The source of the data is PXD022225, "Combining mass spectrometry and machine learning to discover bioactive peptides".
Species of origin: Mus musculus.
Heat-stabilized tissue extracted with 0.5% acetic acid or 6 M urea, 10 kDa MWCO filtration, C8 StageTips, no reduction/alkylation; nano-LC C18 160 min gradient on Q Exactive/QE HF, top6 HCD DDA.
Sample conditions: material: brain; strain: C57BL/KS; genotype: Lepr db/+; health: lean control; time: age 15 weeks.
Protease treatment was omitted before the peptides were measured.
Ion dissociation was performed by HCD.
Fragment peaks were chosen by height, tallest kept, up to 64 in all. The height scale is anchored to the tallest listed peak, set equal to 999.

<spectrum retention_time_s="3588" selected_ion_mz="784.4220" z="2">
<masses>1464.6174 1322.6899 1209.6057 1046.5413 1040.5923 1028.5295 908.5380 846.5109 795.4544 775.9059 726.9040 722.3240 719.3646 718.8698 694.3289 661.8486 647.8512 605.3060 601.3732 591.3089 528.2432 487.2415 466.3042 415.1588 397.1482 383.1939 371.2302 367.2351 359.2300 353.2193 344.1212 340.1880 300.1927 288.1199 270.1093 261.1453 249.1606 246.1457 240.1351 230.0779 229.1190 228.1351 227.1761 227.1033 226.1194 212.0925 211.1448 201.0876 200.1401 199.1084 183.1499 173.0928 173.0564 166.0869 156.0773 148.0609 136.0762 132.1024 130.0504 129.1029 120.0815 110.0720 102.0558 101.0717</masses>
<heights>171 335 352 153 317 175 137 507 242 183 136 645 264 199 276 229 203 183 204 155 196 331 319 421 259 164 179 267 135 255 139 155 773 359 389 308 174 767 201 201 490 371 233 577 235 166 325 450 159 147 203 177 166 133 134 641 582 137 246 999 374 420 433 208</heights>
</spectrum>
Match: DGGGGALGHPKVYINL
Estimated probability: 0.99
Other possibilities: none in contention
Mods: none
Calculated monoisotopic mass: 1566.8154 Da
Matched intensity: 43%
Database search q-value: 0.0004
Protein: NADH dehydrogenase [ubiquinone] iron-sulfur protein 6, mitochondrial (Ndufs6, P52503)
Assigned peaks: 246.1457: y2, 722.3240: b9, 136.0762: Y immonium, 846.5109: y7, 229.1190: y2-NH3, 415.1588: b6, 110.0720: H immonium, 228.1351: y2-H2O, 1209.6057: b13, 1322.6899: b14, 1040.5923: y9, 694.3289: a9, 397.1482: b6-H2O, 661.8486: b14++, 601.3732: int PKVYI, 230.0779: b3, 718.8698: b15++, 528.2432: b7, 775.9059: prec-NH3++, 605.3060: b13++, 1028.5295: b12-H2O, 173.0564: b2, 1046.5413: b12, 344.1212: b5, 132.1024: y1, 726.9040: y15++, 359.2300: y3